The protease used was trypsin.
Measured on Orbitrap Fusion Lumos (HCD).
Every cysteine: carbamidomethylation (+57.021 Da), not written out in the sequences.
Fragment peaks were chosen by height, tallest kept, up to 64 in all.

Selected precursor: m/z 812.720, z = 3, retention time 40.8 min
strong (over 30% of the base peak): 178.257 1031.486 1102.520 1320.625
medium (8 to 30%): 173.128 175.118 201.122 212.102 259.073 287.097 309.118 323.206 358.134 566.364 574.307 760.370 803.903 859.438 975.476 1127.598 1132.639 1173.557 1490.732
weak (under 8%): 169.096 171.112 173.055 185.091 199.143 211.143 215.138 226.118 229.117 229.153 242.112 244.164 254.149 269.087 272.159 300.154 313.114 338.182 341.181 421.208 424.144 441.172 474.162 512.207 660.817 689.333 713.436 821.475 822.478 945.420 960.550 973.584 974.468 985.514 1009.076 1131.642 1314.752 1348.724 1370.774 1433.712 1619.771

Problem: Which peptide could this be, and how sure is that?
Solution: DGNATATSVEGIFAAGDVADHVYR
Match confidence: 0.99

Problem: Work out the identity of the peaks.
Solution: int GI at 171.112; b_2 at 173.055; y_1 at 175.118; int VE-CO at 201.122; int VE at 229.117; b_3-H2O at 269.087; b_3 at 287.097; int EGI at 300.154; y_2 at 338.182; b_4 at 358.134; b_5-H2O at 441.172; b_6-H2O at 512.207; y_4 at 574.307; y_12 2+ at 660.817; y_5 at 689.333; y_6 at 760.370; y_7 at 859.438; y_8 at 974.468; y_9 at 1031.486; y_10 at 1102.520; y_11 at 1173.557; y_12 at 1320.625; y_13 at 1433.712; y_14 at 1490.732; y_15 at 1619.771

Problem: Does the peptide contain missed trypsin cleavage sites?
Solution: Zero missed sites.

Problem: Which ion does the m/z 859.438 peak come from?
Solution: Assignment for m/z 859.438: y_7, i.e. the last 7 residues (VADHVYR), charge 1+.

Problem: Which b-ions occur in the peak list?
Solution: b2, b3 and b4.